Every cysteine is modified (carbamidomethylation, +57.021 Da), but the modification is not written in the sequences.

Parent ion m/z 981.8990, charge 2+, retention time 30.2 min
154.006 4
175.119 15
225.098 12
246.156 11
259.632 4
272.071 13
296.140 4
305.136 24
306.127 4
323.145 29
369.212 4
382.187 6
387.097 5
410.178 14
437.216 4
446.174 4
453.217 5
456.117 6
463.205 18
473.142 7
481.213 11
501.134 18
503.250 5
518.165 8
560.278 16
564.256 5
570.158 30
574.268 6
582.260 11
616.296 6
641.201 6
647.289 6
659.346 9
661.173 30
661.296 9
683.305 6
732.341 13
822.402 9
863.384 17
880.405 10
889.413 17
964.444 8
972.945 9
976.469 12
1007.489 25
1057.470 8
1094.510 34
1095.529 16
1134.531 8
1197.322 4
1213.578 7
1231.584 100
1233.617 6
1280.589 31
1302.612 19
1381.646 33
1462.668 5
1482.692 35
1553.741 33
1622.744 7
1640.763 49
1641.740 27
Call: [Gln->pyro-Glu]-QCDNCAPGTLMASHFDR
Conf.: confident, 99%
Modified residues: cyclisation to pyroglutamate on the N-terminus | Chemical formula: C79H119N25O28S3 | Precursor mass error: +0.8 ppm | Intensity explained: 32% | Backbone bonds with an ion: 13 of 16 | Stretches of unproven order: Q1-C2, G8-T9, F15-D16
Fragment annotation:
ion	m/z
y1	175.119
y3	437.216
y4	574.268
y5	661.296
y6	732.341
y7	863.384
y8	976.469
y10	1134.531
y11	1231.584
y11^2+	616.296
y12	1302.612
y13	1462.668
b2	272.071
b3	387.097
b4	501.134
b5	661.173
y11-H2O	1213.578
a4	473.142
int. PGTL	369.212

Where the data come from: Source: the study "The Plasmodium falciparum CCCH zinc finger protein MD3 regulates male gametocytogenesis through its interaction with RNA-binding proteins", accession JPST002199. Experimental condition: organism: Plasmodium falciparum. Enzyme used for proteolysis: trypsin. The peptide ions were fragmented by HCD.